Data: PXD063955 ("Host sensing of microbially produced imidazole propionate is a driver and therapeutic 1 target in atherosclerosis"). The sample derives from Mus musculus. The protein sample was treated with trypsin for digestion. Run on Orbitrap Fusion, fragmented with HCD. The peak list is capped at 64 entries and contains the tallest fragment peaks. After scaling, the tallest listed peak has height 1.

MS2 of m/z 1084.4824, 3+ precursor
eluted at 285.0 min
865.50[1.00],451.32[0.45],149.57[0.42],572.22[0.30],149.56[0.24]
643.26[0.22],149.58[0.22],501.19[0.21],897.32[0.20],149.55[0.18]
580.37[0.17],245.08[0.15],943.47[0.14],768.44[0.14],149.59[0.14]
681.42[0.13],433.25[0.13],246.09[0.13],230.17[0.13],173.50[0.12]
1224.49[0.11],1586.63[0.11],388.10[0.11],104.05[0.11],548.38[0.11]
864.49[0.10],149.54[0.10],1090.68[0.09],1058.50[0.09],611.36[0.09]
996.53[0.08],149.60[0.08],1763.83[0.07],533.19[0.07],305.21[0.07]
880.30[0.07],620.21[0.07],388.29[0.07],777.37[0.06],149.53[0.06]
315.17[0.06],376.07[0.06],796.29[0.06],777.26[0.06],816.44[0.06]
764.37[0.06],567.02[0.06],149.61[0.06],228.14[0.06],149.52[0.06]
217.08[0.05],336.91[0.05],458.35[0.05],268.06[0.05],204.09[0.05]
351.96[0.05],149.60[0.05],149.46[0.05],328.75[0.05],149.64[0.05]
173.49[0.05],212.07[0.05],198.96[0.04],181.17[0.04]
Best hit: [+42.0106]-MMNNSNYSDASGLGLVDEADEMPSTEK[+304.2071] (90%)
Molecular formula: C127[13C]7H212N32[15N]2O53S3 | Calculated monoisotopic mass: 3250.4277 Da | Explained intensity: 36% | Bond coverage: 9 of 26 | Taxon: Mus musculus | Residues the ladder does not order: M1-N4, N6-Y7, S8-E21
Assigned peaks: y1 451.32; y2 580.37; y3 681.42; y4 768.44; y5 865.50; y5++ 433.25; y6 996.53; b4 533.19; b5 620.21; b7 897.32; b7-NH3 880.30; int. GLG 228.14; int. SGLG 315.17; imm M 104.05; tag ion 305.21